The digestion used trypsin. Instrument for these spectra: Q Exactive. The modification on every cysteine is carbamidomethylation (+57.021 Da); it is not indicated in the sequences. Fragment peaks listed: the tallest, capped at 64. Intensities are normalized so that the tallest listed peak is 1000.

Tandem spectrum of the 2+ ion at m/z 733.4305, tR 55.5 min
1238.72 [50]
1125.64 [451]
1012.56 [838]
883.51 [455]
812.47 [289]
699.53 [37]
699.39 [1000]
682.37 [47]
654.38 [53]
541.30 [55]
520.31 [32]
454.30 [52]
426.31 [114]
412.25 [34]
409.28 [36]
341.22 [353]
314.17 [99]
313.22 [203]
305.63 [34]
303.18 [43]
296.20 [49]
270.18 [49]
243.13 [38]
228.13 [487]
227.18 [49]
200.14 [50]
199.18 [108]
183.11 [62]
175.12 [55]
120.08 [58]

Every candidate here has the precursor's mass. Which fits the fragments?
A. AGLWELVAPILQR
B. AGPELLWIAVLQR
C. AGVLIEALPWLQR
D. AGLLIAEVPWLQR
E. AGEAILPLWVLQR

Final answer: C, AGVLIEALPWLQR. b and y ions matched to peaks: 2 for A, 2 for B, 12 for C, 3 for D and 2 for E.

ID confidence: near certain, 99%
Assignments: {"175.12": "y1", "199.18": "LI-CO internal", "200.14": "a3", "227.18": "LI internal", "228.13": "b3", "270.18": "GVL internal", "303.18": "y2", "313.22": "a4", "314.17": "IEA internal", "341.22": "b4", "426.31": "a5", "454.30": "b5", "654.38": "b7", "682.37": "y5-NH3", "699.39": "y5", "812.47": "y6", "883.51": "y7", "1012.56": "y8", "1125.64": "y9", "1238.72": "y10"}